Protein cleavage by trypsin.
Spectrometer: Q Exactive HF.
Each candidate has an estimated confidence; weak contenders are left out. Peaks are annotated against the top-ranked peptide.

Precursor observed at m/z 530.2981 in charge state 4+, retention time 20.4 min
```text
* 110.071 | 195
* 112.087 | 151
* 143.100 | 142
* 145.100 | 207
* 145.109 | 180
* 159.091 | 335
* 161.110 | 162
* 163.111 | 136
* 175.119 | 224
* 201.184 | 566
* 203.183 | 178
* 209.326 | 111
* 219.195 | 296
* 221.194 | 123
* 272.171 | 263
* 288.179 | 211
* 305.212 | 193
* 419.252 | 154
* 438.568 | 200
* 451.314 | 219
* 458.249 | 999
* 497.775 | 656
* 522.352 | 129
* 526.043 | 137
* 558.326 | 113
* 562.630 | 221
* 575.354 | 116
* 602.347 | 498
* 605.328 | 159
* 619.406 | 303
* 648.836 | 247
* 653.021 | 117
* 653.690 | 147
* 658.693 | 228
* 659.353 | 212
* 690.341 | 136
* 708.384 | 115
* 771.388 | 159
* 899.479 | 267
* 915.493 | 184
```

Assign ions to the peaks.
451.31: y1, 522.35: y2, 619.41: y3, 602.35: y8++, 708.38: y10++, 419.25: b1, 575.35: b2, 288.18: b2++, 915.49: b5, 458.25: b5++, 438.57: b9+++, 558.33: b2-NH3, 648.84: b9-NH3++, 526.04: prec-NH3++++, 112.09: imm(R-NH3), 159.09: imm(W), 305.21: whole tag

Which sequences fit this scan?
(itraq8)-NRQPN(deam)GQGRWPAK(itraq8)
Confidence in the match: 99%
Alternatives: nothing close

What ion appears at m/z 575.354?
m/z: 575.354 | Ion: b2 | Description: the first 2 residues (NR), charge 1+